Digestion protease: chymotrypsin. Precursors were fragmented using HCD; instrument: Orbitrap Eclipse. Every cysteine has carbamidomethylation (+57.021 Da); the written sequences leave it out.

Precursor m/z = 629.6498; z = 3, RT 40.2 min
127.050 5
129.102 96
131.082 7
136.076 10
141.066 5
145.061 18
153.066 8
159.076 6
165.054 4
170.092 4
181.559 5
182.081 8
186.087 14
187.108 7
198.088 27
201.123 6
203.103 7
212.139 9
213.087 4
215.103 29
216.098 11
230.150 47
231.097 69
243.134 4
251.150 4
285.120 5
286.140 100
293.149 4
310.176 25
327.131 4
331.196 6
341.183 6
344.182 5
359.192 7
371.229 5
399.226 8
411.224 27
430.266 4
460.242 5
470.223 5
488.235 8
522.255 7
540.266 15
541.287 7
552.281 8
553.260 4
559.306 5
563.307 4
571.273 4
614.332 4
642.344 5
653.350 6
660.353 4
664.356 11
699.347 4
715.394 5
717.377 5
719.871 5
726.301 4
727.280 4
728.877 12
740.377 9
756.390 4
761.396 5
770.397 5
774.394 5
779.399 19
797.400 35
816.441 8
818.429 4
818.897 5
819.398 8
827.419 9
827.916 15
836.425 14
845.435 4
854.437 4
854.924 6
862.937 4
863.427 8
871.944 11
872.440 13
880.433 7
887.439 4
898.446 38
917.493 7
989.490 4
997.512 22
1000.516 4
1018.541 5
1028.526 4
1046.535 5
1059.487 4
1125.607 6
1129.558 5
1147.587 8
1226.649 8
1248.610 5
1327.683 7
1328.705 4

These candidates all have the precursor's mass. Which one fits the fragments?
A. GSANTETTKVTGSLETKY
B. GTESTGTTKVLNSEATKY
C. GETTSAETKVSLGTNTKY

Choice A (GSANTETTKVTGSLETKY). The counts of b and y ions that match are 20 for A, 5 for B and 3 for C.

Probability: 99%
Explained peaks: {"y_8": 898.45, "y_7": 797.40, "y_3": 411.22, "b_3-18": 198.09, "y_2": 310.18, "y_9": 997.51, "y_14(2+)": 779.40, "b_2": 145.06, "y_4": 540.27, "y_15-17(2+)": 827.92, "y_15(2+)": 836.43, "y_16(2+) 13C": 872.44, "y_13(2+)": 728.88, "y_12(2+)": 664.36, "b_3": 216.10, "y_16(2+)": 871.94, "immonium Y": 136.08, "y_15-18(2+)": 827.42, "y_6": 740.38, "y_1": 182.08, "y_11": 1226.65, "y_16-17(2+)": 863.43, "y_8-18": 880.43, "y_4-18": 522.26, "int ETK": 359.19, "y_10": 1125.61, "int ETK-18": 341.18, "y_5": 653.35, "int TTK": 331.20, "int LET": 344.18, "b_2-18": 127.05, "b_12-18": 1129.56, "y_14-18(2+)": 770.40, "y_13-18(2+)": 719.87, "int ETTK": 460.24, "y_10(2+)": 563.31, "int TTKV": 430.27, "b_10": 989.49, "y_2-17": 293.15, "y_16-18(2+)": 862.94}